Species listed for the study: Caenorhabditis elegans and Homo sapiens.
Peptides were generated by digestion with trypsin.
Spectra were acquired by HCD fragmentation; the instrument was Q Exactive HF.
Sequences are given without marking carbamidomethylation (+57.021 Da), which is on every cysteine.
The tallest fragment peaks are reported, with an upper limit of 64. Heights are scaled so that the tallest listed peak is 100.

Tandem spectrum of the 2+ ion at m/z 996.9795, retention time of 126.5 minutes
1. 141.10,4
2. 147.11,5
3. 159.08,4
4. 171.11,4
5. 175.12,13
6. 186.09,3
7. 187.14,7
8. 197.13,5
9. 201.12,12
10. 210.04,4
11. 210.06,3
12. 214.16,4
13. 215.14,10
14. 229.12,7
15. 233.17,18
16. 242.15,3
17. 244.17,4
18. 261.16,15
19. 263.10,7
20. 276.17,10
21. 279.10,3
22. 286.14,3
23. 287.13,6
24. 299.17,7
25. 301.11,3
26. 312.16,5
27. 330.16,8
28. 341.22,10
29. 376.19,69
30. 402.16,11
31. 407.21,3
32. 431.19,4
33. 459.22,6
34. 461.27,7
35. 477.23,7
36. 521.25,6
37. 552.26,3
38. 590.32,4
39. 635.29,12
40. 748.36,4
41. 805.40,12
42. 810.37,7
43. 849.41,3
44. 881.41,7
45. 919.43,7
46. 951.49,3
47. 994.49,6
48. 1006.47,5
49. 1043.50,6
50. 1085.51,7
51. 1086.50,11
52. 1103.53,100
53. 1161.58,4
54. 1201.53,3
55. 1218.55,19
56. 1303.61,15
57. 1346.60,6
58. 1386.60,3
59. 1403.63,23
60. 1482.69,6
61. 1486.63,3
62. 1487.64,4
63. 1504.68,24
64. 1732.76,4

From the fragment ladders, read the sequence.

Taking the precursor at m/z 996.9795 with its charge of 2+, we get a neutral mass of 1991.944 Da.

y ladder as read from the C-terminus, with water plus a proton (19.018) as the base:
y1 175.12: +156.10 = R
y2 276.17: +101.05 = T
y3 407.21: +131.04 = M
y4 521.25: +114.04 = N
y5 635.29: +114.04 = N
y7 805.40: +170.11 = maybe A + V, or G + L/I; order not shown
y8 919.43: +114.03 = N
y9 1006.47: +87.04 = S
y10 1103.53: +97.06 = P
y11 1218.55: +115.02 = D
y12 1346.60: +128.05 = Q
y13 1403.63: +57.03 = G
y14 1504.68: +101.05 = T
Spacing between the final y ion and MH+: 488.27 = an open gap

Here is the b series, read from the N-terminus and starting from a proton (1.007):
b2 261.16: +260.15 = maybe F + L/I; order not shown
b3 376.19: +115.03 = D
b5 590.32: +214.13 = maybe L/I + T; order not shown

Between the cleavages of b 376.19 and y 1504.68, by the precursor mass: 113.09 = L/I

From these steps alone: [260.15]DLTGQDPSN[170.11]NNMTR. Any L could be I.

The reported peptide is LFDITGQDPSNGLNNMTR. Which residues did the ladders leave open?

LF weighs 260.152, for the gap of 260.15.
GL weighs 170.106, for the gap of 170.11.
The whole peptide comes to 1991.937 Da, against 1991.944 measured.

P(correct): 0.99
Fragment annotation:
- y1, 175.12
- y2, 276.17
- y3, 407.21
- y4, 521.25
- y5, 635.29
- y7, 805.40
- y8, 919.43
- y9, 1006.47
- y10, 1103.53
- y10++, 552.26
- y11, 1218.55
- y12, 1346.60
- y13, 1403.63
- y14, 1504.68
- b2, 261.16
- b3, 376.19
- b5, 590.32
- y10-H2O, 1085.51
- y10-NH3, 1086.50
- y11-NH3, 1201.53
- y13-NH3, 1386.60
- y14-NH3, 1487.64
- a2, 233.17
- internal-TG, 159.08
- internal-GL, 171.11
- internal-GQ, 186.09
- internal-IT-CO, 187.14
- internal-IT-H2O, 197.13
- internal-DI-CO, 201.12
- internal-IT, 215.14
- internal-DI, 229.12
- internal-FD, 263.10
- internal-TGQ, 287.13
- internal-GQD, 301.11
- internal-DIT-H2O, 312.16
- internal-DIT, 330.16
- internal-TGQD, 402.16
- internal-FDIT, 477.23